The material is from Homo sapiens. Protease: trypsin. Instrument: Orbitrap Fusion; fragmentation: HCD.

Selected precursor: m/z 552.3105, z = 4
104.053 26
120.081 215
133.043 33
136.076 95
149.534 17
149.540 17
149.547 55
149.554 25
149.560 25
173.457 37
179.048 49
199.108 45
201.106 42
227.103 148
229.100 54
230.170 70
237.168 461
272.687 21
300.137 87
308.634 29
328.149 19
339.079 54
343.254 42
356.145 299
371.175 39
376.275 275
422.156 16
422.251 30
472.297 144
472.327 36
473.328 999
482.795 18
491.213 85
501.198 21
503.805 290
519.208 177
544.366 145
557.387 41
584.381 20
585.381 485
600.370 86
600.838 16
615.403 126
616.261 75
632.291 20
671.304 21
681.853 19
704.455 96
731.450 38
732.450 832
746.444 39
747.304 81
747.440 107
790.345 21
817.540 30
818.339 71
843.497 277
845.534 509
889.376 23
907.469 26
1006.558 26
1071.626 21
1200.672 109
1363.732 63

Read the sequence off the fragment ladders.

The precursor has m/z 552.3105 and charge 4+, which gives a neutral mass of 2205.213 Da.

y ladder from the C-terminus, baseline water + proton = 19.018:
y1 376.275: +357.257 = K(+229.16)
y2 473.328: +97.053 = P
y3 544.366: +71.038 = A
y4 615.403: +71.037 = A
y5 746.444: +131.041 = M
y6 843.497: +97.053 = P
y7 1006.558: +163.061 = Y
Intact peptide (MH+) less the final y ion: 1199.66 = a gap that this step does not resolve

The b ladder begins at 1.007 (a proton) and is read from the N-terminus:
b1 343.254: +342.247 = L/I with the terminal +229.16
b2 472.297: +129.043 = E
b3 585.381: +113.084 = L/I
b4 732.450: +147.069 = F
b5 845.534: +113.084 = L/I
b7 1071.626: +226.092 = a gap consistent with E + P
b8 1200.672: +129.046 = E
b9 1363.732: +163.060 = Y

So far the sequence reads (tmt)-LELFL(226.092 Da)EYPMAAPK(tmt), with masses in place of the unread parts. Mass does not tell L from I, so L stands for either.

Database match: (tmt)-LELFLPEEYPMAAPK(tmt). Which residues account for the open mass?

Gap 226.092 -> PE (226.095)
The peptide's calculated mass is 2205.216 Da.

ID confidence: very strong
Matched peaks: 104.053 = imm M; 120.081 = imm F; 136.076 = imm Y; 199.108 = int. PE-CO; 201.106 = int. PM-CO; 227.103 = int. PE; 229.100 = int. PM; 230.170 = cleaved tag; 237.168 = y2^2; 272.687 = y3^2; 300.137 = int. PMA; 343.254 = b1; 356.145 = int. PEE; 371.175 = int. PMAA; 376.275 = y1; 422.156 = int. EEY; 422.251 = y6^2; 472.297 = b2; 473.328 = y2; 519.208 = int. PEEY; 544.366 = y3; 557.387 = a3; 585.381 = b3; 615.403 = y4; 616.261 = int. PEEYP; 704.455 = a4; 732.450 = b4; 746.444 = y5; 747.304 = int. PEEYPM; 817.540 = a5; 843.497 = y6; 845.534 = b5; 1006.558 = y7; 1071.626 = b7; 1200.672 = b8; 1363.732 = b9